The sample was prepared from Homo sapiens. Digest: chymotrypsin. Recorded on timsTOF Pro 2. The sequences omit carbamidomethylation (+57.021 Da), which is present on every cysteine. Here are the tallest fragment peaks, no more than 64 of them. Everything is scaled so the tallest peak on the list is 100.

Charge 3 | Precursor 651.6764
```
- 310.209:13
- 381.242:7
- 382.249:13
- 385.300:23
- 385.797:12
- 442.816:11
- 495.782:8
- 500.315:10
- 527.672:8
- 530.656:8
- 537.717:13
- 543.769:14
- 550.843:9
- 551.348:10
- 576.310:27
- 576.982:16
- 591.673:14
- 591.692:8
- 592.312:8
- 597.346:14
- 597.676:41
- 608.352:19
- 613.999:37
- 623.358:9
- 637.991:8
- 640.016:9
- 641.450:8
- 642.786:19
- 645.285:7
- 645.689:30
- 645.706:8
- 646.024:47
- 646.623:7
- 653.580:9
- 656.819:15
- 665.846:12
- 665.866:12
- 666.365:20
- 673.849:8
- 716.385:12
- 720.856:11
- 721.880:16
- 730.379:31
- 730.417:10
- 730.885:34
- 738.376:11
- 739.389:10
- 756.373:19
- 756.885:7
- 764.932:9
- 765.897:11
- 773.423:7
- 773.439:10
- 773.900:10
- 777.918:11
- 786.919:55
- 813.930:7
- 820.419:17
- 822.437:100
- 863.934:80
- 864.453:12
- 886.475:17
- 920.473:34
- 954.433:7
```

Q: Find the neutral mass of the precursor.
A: 1952.007 Da. Working: subtract the proton mass 1.00728 from the m/z, then multiply by 3.

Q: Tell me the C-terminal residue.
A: Y, that is, tyrosine.

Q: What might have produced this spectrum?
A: ILSKAKKDDTDDEIAKY
Certainty: 99%
Also possible: none close

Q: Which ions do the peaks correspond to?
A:
m/z 500.315: b9++
m/z 550.843: b10++
m/z 551.348: b10++ M+1
m/z 608.352: b11++
m/z 613.999: y16+++
m/z 623.358: y5
m/z 641.450: b6
m/z 645.689: parent-H2O+++
m/z 646.024: parent-NH3+++
m/z 656.819: y11++
m/z 665.846: b12++
m/z 720.856: y12++
m/z 721.880: b13-NH3++
m/z 730.379: b13++
m/z 730.885: b13++ M+1
m/z 738.376: y6
m/z 739.389: y6 M+1
m/z 756.373: y13++
m/z 756.885: y13++ M+1
m/z 777.918: b14-H2O++
m/z 786.919: b14++
m/z 813.930: b15-NH3++
m/z 820.419: y14++
m/z 822.437: b15++
m/z 863.934: y15++
m/z 886.475: b16++
m/z 920.473: y16++
m/z 954.433: y8